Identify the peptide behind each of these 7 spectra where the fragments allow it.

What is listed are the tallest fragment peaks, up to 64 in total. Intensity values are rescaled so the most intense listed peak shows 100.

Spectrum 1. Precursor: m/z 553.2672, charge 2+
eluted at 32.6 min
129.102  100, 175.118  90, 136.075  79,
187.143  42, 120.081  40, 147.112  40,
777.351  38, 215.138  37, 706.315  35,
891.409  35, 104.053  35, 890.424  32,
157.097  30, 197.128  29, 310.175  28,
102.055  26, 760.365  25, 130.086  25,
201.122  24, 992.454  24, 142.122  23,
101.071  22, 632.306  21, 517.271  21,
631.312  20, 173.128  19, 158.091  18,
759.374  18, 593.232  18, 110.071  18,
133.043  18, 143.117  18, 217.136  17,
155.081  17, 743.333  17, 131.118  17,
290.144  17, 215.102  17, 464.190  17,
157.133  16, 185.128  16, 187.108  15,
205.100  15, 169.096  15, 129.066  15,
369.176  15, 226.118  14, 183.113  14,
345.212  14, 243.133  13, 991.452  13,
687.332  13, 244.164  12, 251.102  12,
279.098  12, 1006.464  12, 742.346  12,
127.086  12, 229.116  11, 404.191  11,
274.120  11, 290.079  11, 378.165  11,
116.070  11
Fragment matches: y(1)+ +R at 175.118, y(2)+ +D at 290.144, y(3)+ +N at 404.191, y(4)+ +L at 517.271, y(5)+ +N[Deamidated] at 632.306, y(6)+ +Q at 760.365, y(7)+ +M at 891.409, y(8)+ +T at 992.454, b(2)+ +IT at 215.138, y(1)-NH3+ at 158.091, y(6)-H2O+ at 742.346, y(6)-NH3+ at 743.333, b(2)-H2O+ at 197.128, a(2)+ at 187.143, Q immonium at 101.071, M immonium at 104.053
Possible peptides: {"ITMQN[Deamidated]LNDR": "70%", "LTMQN[Deamidated]LNDR": "25%", "ITMQ[Deamidated]NLNDR": "5%"}
Observed mass: 1104.520 Da

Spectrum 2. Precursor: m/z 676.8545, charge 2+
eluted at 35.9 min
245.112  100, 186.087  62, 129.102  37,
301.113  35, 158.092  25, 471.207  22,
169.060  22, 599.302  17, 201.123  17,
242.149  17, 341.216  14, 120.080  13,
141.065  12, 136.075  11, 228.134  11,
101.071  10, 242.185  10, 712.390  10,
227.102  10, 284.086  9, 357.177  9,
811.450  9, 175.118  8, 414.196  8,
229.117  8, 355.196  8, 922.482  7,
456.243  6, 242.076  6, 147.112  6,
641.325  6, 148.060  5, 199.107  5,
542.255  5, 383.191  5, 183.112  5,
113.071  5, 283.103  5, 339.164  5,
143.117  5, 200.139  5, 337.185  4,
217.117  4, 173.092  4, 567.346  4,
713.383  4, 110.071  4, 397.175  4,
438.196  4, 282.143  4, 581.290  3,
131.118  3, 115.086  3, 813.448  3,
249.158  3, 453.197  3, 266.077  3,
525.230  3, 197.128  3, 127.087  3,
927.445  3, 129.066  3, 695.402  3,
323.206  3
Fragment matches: y(1)+ +E at 148.060, y(2)+ +P at 245.112, y(4)+ +PE at 471.207, y(5)+ +K at 599.302, y(6)+ +L at 712.390, y(7)+ +V at 811.450, b(2)+ +NA at 186.087, b(3)+ +D at 301.113, b(4)+ +L at 414.196, b(5)+ +Q at 542.255, b(6)+ +V at 641.325, y(2)-H2O+ at 227.102, y(4)-H2O+ at 453.197, y(5)-H2O+ at 581.290, y(8)-NH3+ at 922.482, b(2)-NH3+ at 169.060, b(3)-H2O+ at 283.103, b(3)-NH3+ at 284.086, b(4)-NH3+ at 397.175, b(5)-NH3+ at 525.230, a(2)+ at 158.092, int. QV-CO at 200.139, int. DL-CO at 201.123, int. QV at 228.134, int. DL at 229.117, int. LQ at 242.149, int. LK at 242.185, int. KPE-H2O at 337.185, int. LQV at 341.216, int. KPE at 355.196, int. DLQ at 357.177, int. DLQV at 456.243, Q immonium at 101.071
Possible peptides: {"NADLQVLKPEPE": "99%"}
Precursor mass error: -2.9 ppm | Observed mass: 1351.694 Da | Order not fixed by the main ion series: N1-A2, P9-E10

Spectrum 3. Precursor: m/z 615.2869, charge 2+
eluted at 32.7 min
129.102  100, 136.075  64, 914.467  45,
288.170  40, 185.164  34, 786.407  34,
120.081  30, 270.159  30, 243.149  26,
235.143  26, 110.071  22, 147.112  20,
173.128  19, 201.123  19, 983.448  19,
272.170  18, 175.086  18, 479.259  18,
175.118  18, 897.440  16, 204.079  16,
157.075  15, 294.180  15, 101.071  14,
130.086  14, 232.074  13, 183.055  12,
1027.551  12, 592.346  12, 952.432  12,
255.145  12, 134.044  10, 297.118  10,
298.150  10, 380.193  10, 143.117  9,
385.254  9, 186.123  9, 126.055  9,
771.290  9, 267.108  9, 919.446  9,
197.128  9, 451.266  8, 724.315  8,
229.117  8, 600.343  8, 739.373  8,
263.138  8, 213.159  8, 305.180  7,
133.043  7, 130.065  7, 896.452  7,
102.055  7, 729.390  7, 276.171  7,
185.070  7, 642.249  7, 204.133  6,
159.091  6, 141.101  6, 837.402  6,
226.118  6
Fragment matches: y(1)+ +D at 134.044, b(2)+ +VI at 213.159, b(4)+ +EH at 479.259, b(5)+ +I at 592.346, b(6)+ +M[Oxidation] at 739.373, b(8)+ +ED at 983.448, y(2)-H2O+ at 229.117, b(8)-CH4SO+ at 919.446, a(2)+ at 185.164, a(4)+ at 451.266, E immonium at 102.055, H immonium at 110.071
Possible peptides: {"VIEHIM[Oxidation]EDLD": "85%"}
Precursor mass error: -4.3 ppm | Observed mass: 1228.559 Da | Order not fixed by the main ion series: V1-I2, E3-H4, E7-D8

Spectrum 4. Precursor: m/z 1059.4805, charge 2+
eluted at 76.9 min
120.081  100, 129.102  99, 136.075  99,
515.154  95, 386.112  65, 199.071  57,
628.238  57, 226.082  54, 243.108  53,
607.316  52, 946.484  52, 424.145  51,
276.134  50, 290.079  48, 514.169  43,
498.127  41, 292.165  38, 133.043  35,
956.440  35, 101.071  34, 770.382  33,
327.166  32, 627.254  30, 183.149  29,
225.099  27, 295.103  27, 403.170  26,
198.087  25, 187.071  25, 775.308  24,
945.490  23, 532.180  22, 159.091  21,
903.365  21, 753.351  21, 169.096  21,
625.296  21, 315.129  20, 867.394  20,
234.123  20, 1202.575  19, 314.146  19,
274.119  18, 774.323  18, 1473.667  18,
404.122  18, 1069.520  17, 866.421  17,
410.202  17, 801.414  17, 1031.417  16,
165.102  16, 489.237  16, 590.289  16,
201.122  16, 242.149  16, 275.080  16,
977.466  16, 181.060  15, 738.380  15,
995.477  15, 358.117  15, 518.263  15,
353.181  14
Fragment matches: y(5)+ at 607.316, y(6)+ +Y at 770.382, y(8)+ +GE at 956.440, y(9)+ +L at 1069.520, b(2)+ +QN at 243.108, b(4)+ +C[Carbamidomethyl]E at 532.180, y(2)-NH3+ at 187.071, y(3)-H2O+ at 314.146, y(3)-NH3+ at 315.129, y(5)-NH3+ at 590.289, y(6)-NH3+ at 753.351, b(2)-H2O+ at 225.099, b(2)-NH3+ at 226.082, b(3)-NH3+ at 386.112, b(4)-H2O+ at 514.169, b(4)-NH3+ at 515.154, b(5)-H2O+ at 627.254, b(5)-NH3+ at 628.238, b(6)-H2O+ at 774.323, b(6)-NH3+ at 775.308, b(7)-H2O+ at 903.365, b(8)-H2O+ at 1031.417, a(1)+ at 101.071, int. QL at 242.149, int. NC[Carbamidomethyl] at 275.080, int. FQ at 276.134, int. C[Carbamidomethyl]E at 290.079, int. YK at 292.165, int. NC[Carbamidomethyl]E at 404.122, F immonium at 120.081, C(cam) immonium at 133.043, Y immonium at 136.075
Possible peptides: {"QNC[Carbamidomethyl]ELFEQLGEYKFQNA": "90%"}
Precursor mass error: -2.8 ppm | Observed mass: 2116.946 Da | Order not fixed by the main ion series: Q1-N2, C3-E4, L5-Q8, G10-E11, K13-A17

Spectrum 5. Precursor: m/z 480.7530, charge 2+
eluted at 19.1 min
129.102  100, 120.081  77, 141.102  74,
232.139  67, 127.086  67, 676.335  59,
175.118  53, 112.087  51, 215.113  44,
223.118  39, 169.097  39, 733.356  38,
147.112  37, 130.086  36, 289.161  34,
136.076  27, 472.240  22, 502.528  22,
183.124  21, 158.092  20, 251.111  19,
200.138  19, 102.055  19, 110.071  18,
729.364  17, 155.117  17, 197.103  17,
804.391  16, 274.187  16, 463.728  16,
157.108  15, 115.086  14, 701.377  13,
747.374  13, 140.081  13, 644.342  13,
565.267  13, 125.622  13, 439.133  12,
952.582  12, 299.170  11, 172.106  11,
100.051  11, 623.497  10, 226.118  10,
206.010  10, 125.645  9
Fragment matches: y(1)+ +R at 175.118, y(2)+ +G at 232.139, y(4)+ +FE[Carbamidomethyl] at 565.267, y(6)+ +PA at 733.356, y(7)+ +A at 804.391, b(6)+ at 729.364, y(1)-H2O+ at 157.108, y(1)-NH3+ at 158.092, y(2)-NH3+ at 215.113, prec-NH3++ at 472.240, R-NH3 immonium at 112.087, F immonium at 120.081
Possible peptides: {"RAPAFE[Carbamidomethyl]GR": "70%"}
Observed mass: 959.491 Da

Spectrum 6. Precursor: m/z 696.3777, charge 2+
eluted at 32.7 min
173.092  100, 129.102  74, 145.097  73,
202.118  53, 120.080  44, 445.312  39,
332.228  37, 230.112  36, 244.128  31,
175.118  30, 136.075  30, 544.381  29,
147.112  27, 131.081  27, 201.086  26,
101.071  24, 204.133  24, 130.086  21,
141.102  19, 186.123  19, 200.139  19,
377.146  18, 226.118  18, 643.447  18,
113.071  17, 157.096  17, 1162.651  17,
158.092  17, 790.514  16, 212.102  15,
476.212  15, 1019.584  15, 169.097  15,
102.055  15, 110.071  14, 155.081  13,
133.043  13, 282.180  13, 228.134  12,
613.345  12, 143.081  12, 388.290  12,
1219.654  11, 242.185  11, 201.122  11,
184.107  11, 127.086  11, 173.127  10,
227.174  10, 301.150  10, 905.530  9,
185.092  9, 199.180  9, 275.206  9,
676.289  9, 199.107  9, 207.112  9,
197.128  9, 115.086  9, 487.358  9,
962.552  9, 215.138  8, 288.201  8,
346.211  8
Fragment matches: y(1)+ +K at 147.112, y(2)+ +K[Carbamidomethyl] at 332.228, y(3)+ +L at 445.312, y(4)+ +V at 544.381, y(5)+ +V at 643.447, y(6)+ +F at 790.514, y(8)+ +ND at 1019.584, y(10)+ +AE at 1219.654, b(2)+ +TA at 173.092, b(3)+ +A at 244.128, y(1)-H2O+ at 129.102, y(1)-NH3+ at 130.086, b(2)-H2O+ at 155.081, b(3)-H2O+ at 226.118, a(2)+ at 145.097, int. FVV at 346.211, int. NDF at 377.146, int. NDFV at 476.212, E immonium at 102.055, F immonium at 120.080
Possible peptides: {"TAAENDFVVLK[Carbamidomethyl]K": "70%"}
Observed mass: 1390.741 Da

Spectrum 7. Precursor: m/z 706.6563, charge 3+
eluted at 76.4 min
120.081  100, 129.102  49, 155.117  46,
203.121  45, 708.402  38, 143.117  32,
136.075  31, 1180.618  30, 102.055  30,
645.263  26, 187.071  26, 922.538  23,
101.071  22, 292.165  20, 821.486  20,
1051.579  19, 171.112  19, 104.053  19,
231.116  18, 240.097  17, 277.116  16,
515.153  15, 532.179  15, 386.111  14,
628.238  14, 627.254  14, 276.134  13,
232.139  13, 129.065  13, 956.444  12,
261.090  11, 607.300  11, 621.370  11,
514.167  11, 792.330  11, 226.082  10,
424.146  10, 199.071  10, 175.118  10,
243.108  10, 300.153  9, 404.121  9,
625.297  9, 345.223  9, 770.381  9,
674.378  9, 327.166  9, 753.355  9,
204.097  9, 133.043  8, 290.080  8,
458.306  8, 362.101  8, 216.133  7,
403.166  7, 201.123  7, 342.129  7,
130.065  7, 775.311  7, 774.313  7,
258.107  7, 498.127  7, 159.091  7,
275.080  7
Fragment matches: y(2)+ +NA at 204.097, y(6)+ at 770.381, y(8)+ +GE at 956.444, b(2)+ +QN at 243.108, b(4)+ +C[Carbamidomethyl]E at 532.179, b(5)+ +L at 645.263, b(6)+ +F at 792.330, y(2)-NH3+ at 187.071, y(6)-NH3+ at 753.355, b(2)-NH3+ at 226.082, b(3)-NH3+ at 386.111, b(4)-H2O+ at 514.167, b(4)-NH3+ at 515.153, b(5)-H2O+ at 627.254, b(5)-NH3+ at 628.238, b(6)-NH3+ at 775.311, a(1)+ at 101.071, int. LGE at 300.153, int. C[Carbamidomethyl]EL at 403.166, int. NC[Carbamidomethyl]E at 404.121, E immonium at 102.055, F immonium at 120.081, C(cam) immonium at 133.043, Y immonium at 136.075
Possible peptides: {"QNC[Carbamidomethyl]ELFEQLGEYKFQNA": "90%"}
Precursor mass error: -2.5 ppm | Observed mass: 2116.947 Da | Order not fixed by the main ion series: Q1-N2, C3-E4, E7-L9, G10-E11, Y12-Q15, N16-A17

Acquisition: The study covers Mycobacterium tuberculosis and Homo sapiens. Cleavage enzyme: trypsin. MS instrument: Q Exactive | fragmentation: HCD.